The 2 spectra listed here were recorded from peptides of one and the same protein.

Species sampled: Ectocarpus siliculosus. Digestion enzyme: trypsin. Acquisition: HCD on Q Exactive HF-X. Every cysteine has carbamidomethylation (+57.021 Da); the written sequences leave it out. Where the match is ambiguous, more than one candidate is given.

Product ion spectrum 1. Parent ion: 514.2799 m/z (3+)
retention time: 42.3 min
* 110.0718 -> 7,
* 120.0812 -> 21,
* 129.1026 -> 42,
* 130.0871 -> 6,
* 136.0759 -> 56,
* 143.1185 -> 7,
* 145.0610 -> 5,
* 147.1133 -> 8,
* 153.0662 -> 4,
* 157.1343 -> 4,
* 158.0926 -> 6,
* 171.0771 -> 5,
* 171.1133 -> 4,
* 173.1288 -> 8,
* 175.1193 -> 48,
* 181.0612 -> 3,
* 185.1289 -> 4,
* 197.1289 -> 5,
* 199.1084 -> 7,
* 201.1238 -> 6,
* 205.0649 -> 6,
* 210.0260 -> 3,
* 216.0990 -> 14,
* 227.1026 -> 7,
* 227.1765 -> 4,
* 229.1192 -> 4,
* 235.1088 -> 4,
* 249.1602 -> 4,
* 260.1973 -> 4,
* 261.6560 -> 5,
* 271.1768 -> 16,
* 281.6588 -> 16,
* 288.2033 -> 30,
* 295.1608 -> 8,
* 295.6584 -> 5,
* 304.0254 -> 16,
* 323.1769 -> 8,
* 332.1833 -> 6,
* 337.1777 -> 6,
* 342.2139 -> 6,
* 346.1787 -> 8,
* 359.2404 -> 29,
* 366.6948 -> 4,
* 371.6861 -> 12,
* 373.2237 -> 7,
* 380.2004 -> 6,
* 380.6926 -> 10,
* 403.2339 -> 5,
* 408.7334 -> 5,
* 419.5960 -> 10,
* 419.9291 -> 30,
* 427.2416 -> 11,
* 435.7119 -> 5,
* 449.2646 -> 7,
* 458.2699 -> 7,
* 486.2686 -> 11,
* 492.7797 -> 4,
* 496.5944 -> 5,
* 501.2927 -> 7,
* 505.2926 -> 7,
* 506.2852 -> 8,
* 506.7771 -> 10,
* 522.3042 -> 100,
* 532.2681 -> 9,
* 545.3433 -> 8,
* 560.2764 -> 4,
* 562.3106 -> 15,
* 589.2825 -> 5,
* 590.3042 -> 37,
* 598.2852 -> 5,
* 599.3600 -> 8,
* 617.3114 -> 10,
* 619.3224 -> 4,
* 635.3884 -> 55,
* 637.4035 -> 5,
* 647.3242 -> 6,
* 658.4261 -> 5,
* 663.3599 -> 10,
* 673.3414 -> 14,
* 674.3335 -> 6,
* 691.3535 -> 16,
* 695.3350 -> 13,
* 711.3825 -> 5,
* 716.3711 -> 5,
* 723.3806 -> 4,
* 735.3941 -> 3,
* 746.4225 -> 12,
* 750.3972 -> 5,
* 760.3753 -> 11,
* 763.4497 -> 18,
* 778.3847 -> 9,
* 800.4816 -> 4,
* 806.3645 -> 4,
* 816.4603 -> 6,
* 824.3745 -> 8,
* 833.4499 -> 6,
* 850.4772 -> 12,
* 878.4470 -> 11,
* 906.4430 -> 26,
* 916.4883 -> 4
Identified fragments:
136.08  immonium Y
157.13  internal AI-CO
158.09  y1-NH3
175.12  y1
185.13  internal AI
216.10  internal SQ
235.11  internal YA
261.66  y4 2+
271.18  y2-NH3
288.20  y2
295.66  b6 2+
337.18  b7-H2O 2+
342.21  y3-NH3
346.18  b7 2+
359.24  y3
380.69  b8-H2O 2+
427.24  b5
522.30  y4
562.31  a6
590.30  b6
635.39  y5
663.36  a7
673.34  b7-H2O
691.35  b7
746.42  y6-NH3
760.38  b8-H2O
763.45  y6
778.38  b8
833.45  y7-NH3
850.48  y7
878.45  a9
906.44  b9
Candidates, best first:
* VRGGGYTSQIYAIR - 0.99

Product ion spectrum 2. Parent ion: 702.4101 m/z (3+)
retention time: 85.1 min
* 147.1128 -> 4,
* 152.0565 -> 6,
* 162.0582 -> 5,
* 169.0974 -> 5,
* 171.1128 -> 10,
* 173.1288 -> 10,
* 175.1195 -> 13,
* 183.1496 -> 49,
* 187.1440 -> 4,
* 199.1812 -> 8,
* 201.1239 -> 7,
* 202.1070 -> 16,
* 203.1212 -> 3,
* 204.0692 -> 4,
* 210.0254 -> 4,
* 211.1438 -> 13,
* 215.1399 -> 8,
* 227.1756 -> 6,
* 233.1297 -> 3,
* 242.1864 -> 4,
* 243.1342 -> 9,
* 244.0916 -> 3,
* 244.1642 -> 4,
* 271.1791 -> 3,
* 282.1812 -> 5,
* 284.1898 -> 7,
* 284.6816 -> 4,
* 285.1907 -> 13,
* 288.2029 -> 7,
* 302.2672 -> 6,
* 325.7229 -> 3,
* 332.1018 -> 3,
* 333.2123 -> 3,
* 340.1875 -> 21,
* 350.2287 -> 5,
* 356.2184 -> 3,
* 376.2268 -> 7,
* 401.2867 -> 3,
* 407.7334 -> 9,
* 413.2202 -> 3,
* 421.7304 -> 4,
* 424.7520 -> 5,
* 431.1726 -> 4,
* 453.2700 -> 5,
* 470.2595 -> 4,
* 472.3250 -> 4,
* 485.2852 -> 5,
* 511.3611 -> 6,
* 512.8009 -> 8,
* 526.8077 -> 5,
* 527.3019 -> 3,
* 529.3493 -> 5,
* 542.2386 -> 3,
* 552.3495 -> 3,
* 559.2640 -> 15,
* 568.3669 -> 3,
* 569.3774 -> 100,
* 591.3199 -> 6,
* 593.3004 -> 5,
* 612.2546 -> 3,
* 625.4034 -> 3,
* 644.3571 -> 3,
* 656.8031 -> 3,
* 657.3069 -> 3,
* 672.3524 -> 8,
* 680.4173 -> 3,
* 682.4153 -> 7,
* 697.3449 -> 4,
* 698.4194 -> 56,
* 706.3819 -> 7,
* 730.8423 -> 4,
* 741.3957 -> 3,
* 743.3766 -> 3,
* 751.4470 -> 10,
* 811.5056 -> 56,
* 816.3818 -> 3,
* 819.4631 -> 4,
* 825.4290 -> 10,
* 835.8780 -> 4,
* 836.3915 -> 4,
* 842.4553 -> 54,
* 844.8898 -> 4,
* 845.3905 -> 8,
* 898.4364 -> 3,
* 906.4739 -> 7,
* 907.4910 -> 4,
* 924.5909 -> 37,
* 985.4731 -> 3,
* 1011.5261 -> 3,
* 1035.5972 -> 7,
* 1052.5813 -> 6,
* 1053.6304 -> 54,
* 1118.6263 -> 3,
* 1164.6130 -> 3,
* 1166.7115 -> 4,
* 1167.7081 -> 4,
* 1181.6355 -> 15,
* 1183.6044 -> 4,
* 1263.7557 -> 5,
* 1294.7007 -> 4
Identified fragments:
169.10  internal PA
171.11  b2
175.12  y1
183.15  internal PI-CO
199.18  internal LI-CO
211.14  internal PI
215.14  internal IE-CO
227.18  internal LI
242.19  internal IK
243.13  internal IE
271.18  y2-NH3
282.18  internal PAI
285.19  y5 2+
288.20  y2
332.10  internal NGC
340.19  internal PIE
356.22  internal IEL
401.29  y3
413.22  b8-NH3 2+
421.73  b8 2+
431.17  internal VNGC
453.27  internal PIEL
470.26  b9 2+
472.33  y4
511.36  b5
552.35  y5-NH3
569.38  y5
591.32  b11 2+
625.40  b6
680.42  y6-H2O
682.42  b7
698.42  y6
811.51  y7
825.43  b8-NH3
842.46  b8
924.59  y8
1052.58  b10
1053.63  y9
1164.61  b11-NH3
1166.71  y10
1167.71  y10 13C
1181.64  b11
1263.76  y11
Candidates, best first:
* GLIKVNGCPIELLEPAILR - 0.99

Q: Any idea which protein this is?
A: 40S ribosomal protein S16 (Esi_0188_0002, D7FPA4).

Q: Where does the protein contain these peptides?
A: GLIKVNGCPIELLEPAILR (30-48), VRGGGYTSQIYAIR (72-85).

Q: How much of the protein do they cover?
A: They cover 23% of the protein, 33 of its 146 residues.